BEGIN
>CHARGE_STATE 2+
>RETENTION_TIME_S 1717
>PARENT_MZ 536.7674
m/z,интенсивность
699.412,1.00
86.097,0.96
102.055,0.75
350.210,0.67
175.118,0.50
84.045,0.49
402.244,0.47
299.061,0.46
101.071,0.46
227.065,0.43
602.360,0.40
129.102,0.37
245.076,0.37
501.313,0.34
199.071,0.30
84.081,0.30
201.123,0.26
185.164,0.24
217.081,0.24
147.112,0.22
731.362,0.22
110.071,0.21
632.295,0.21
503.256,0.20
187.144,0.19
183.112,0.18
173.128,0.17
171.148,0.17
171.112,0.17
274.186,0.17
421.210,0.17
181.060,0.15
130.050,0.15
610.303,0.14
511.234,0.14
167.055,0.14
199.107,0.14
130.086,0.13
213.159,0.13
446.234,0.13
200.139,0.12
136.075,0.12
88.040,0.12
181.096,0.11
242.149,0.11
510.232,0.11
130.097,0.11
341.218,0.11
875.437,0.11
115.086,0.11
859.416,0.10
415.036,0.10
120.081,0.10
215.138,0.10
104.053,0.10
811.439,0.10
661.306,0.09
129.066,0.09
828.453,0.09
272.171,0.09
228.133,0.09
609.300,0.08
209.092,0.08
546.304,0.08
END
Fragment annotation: 699.412 y6; 102.055 a1; 350.210 y6++; 175.118 y1; 84.045 imm(E-H2O); 402.244 y3; 101.071 imm(Q); 227.065 b2-H2O; 602.360 y5; 245.076 b2; 501.313 y4; 217.081 a2; 274.186 y2; 88.040 imm(D); 828.453 y7
Suggested sequence: EDEPTVQVR
Probability correct: 0.99
PTMs: none; Molecular formula: C44H73N13O18; Calculated mass: 1071.5197 Da; Intensity explained: 43%; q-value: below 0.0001; Observed mass: 1071.520 Da

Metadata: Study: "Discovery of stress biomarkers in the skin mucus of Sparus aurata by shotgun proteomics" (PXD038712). Sample origin: Sparus aurata. Sample details: material: skin mucus; treatment: hypoxia. Cleaved with trypsin. The instrument used was Q Exactive.